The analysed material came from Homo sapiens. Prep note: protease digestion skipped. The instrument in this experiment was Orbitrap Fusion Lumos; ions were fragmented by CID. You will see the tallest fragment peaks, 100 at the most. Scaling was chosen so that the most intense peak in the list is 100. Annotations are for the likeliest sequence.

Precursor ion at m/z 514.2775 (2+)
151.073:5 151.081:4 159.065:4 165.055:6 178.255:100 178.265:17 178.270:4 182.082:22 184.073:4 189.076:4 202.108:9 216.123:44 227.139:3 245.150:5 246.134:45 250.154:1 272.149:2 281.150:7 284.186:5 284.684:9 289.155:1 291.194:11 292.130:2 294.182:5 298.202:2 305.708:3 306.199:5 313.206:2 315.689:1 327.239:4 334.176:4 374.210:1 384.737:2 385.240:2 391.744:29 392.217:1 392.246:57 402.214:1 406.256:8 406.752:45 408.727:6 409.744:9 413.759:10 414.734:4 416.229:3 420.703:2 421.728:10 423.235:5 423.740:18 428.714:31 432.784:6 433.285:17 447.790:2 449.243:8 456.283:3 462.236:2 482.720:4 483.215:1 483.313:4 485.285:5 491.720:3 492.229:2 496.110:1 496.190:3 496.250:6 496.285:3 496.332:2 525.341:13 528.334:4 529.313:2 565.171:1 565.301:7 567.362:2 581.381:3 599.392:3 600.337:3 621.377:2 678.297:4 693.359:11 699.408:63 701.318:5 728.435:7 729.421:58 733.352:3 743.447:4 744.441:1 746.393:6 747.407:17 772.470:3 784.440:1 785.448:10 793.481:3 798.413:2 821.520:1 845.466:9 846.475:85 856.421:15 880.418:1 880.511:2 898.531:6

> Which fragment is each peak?
182.08: y(1), 281.15: y(2), 327.24: b(3), 374.21: b(7) 2+, 414.73: b(8)-H2O 2+, 423.74: b(8) 2+, 456.28: b(4), 600.34: b(6), 701.32: y(6), 747.41: b(7), 846.48: b(8)

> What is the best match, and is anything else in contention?
KVVEGSFVY (prob. 98%)
Looks chimeric with: GLYQDGVFK (2+), giving 294.18: y(2), 334.18: b(3), 462.24: b(4), 565.30: y(5), 693.36: y(6), 733.35: b(7), 856.42: y(7), 880.42: b(8)